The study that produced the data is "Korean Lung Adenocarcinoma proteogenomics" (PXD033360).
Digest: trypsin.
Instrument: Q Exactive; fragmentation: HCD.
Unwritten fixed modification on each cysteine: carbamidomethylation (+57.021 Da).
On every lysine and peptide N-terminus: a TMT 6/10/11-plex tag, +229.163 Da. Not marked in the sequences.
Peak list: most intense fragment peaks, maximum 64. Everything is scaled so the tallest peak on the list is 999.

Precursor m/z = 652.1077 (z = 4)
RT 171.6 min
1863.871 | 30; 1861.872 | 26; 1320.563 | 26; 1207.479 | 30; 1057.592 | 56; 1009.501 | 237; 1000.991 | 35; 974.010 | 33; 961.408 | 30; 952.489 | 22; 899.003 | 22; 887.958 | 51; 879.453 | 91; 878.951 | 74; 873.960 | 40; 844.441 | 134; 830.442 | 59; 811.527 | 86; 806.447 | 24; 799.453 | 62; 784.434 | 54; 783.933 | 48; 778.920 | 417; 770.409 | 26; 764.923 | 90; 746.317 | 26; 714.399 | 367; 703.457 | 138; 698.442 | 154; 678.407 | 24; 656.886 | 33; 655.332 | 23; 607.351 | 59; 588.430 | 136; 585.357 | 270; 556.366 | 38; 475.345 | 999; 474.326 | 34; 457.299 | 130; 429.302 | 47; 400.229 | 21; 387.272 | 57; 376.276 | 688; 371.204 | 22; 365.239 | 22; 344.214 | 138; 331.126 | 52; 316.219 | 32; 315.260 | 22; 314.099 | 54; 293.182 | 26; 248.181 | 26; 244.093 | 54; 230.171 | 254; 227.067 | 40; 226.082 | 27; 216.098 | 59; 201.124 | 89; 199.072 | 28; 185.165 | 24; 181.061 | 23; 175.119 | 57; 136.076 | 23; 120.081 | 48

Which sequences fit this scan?
#1 NLQLLMDRVDEMSQDIVK, confident

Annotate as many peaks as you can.
- int. SQ, 216.098
- whole tag, 230.171
- int. QD, 244.093
- a1, 316.219
- int. SQD, 331.126
- b1, 344.214
- int. DRV, 371.204
- y1, 376.276
- a2, 429.302
- b2, 457.299
- y2, 475.345
- b3, 585.357
- y3, 588.430
- b8++, 607.351
- b9++, 656.886
- b4, 698.442
- y4, 703.457
- b10++, 714.399
- b11-NH3++, 770.409
- b11++, 778.920
- b5, 811.527
- b12++, 844.441
- b13-H2O++, 878.951
- b13-H2O++ 13C, 879.453
- b13++, 887.958
- b15-NH3++, 1000.991
- b15++, 1009.501
- b7, 1057.592